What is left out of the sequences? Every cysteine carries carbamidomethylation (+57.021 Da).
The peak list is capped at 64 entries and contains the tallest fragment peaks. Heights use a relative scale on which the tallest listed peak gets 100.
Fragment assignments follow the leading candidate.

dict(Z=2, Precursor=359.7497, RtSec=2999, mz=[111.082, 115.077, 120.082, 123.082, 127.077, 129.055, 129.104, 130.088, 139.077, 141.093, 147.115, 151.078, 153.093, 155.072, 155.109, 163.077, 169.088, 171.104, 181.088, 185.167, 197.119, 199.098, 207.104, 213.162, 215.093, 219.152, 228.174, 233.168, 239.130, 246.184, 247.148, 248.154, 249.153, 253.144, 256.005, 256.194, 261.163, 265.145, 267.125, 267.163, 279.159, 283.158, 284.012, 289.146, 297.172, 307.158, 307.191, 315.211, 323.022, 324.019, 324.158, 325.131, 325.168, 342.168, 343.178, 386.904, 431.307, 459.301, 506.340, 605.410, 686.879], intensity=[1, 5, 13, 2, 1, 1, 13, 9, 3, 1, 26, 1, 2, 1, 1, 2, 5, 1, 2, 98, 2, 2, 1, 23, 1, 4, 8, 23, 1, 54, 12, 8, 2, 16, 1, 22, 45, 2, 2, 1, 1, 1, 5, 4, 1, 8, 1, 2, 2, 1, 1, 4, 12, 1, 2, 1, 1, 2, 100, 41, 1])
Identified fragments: {"y1 +K": 147.115, "y2 +V": 246.184, "y4 +FL": 506.340, "y5 +V": 605.410, "b2 +LV": 213.162, "y1-H2O": 129.104, "y1-NH3": 130.088, "y2-H2O": 228.174, "a2": 185.167, "int. VF-CO": 219.152, "int. FL-CO": 233.168, "int. VF": 247.148, "int. FL": 261.163, "int. VFLV": 459.301, "imm F": 120.082}
Likeliest peptide: LVFLVK
Conf.: 85%
PTMs: none; Molecular formula: C37H63N7O7; Share of listed intensity explained: 77%; Backbone bonds with an ion: 4 of 5; Source protein: Cleavage and polyadenylation specificity factor subunit 1 (CPSF1, Q10570); Location: 804-809; Protein's organism: Homo sapiens; Observed mass: 717.485 Da; Order taken from the database: F3-L4

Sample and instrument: The biological source of the sample is Homo sapiens. Proteins were subjected to digestion with trypsin. Fragmentation: HCD.